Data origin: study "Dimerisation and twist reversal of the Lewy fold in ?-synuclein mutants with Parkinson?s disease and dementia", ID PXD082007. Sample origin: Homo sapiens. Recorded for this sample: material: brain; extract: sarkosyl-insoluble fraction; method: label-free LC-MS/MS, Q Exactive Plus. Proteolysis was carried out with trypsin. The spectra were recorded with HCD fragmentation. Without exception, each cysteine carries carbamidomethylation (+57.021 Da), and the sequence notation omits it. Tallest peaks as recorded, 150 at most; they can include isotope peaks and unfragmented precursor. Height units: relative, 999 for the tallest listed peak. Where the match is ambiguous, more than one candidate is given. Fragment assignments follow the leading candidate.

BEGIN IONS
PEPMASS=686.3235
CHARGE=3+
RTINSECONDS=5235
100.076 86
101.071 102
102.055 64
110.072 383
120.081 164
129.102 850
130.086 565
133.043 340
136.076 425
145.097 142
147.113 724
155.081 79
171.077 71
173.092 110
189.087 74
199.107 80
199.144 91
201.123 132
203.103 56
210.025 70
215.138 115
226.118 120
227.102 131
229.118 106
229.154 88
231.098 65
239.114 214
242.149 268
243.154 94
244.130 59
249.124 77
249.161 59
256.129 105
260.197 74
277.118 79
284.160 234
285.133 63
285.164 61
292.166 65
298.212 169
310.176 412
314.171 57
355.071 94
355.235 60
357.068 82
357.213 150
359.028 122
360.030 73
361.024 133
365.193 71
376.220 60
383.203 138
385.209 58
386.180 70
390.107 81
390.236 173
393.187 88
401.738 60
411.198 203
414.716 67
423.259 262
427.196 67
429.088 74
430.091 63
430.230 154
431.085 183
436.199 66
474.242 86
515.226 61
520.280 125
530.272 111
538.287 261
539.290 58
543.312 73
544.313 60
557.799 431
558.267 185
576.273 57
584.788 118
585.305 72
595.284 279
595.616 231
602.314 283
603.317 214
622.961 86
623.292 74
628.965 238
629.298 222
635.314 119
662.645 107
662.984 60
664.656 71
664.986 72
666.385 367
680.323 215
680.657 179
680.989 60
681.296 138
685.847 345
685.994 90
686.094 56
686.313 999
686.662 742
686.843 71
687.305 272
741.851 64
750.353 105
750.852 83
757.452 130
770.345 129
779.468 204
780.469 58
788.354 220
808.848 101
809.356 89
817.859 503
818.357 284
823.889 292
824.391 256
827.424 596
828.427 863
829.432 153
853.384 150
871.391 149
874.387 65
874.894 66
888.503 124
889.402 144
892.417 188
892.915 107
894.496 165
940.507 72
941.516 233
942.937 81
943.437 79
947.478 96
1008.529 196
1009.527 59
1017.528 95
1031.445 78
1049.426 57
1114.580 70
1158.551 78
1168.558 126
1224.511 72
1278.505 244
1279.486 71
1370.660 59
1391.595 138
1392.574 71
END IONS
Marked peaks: 147.113 y1+ +K, 310.176 y2+ +Y, 423.259 y3+ +I, 1008.529 y8+, 1168.558 y9+ +C, 584.788 y9++, 635.314 y10++ +T, 1370.660 y11+ +T, 750.353 y12++ +E, 823.889 y13++ +F, 892.417 y14++ +H, 595.284 y14+++, 942.937 y15++ +T, 628.965 y15+++, 662.645 y16+++ +T, 173.092 b2+ +AT, 411.198 b4+ +TH, 558.267 b5+ +F, 788.354 b7+ +ET, 889.402 b8+ +T, 1049.426 b9+ +C, 1279.486 b11+ +DD, 1392.574 b12+ +I, 817.859 b14++ +KN, 129.102 y1-H2O+, 130.086 y1-NH3+, 292.166 y2-H2O+, 520.280 y4-NH3+, 576.273 y9-NH3++, 155.081 b2-H2O+, 256.129 b3-H2O+, 393.187 b4-H2O+, 770.345 b7-H2O+, 871.391 b8-H2O+, 436.199 b8-H2O++, 808.848 b14-H2O++, 145.097 a2+, 383.203 a4+, 530.272 a5+, 680.323 p-H2O+++, 357.213 DIK internal, 386.180 THF internal, 515.226 THFE internal, 102.055 immonium E, 110.072 immonium H, 120.081 immonium F, 133.043 immonium C(cam), 136.076 immonium Y, 595.616 y14+++ M+1, 629.298 y15+++ M+1, 662.984 y16+++ M+1, 680.657 p-H2O+++ M+1, 680.989 p-H2O+++ M+2, 750.852 y12++ M+1, 809.356 b14-H2O++ M+1, 818.357 b14++ M+1, 824.391 y13++ M+1, 892.915 y14++ M+1, 943.437 y15++ M+1, 1009.527 y8+ M+1
Candidate peptides:
* ATTHFETTCDDIKNIYK | 0.99
Elemental formula: C89H137N23O31S
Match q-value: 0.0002
Source protein: Rab GDP dissociation inhibitor beta (GDI2, P50395)
Species: Homo sapiens
Order not fixed by the main ion series: K13-N14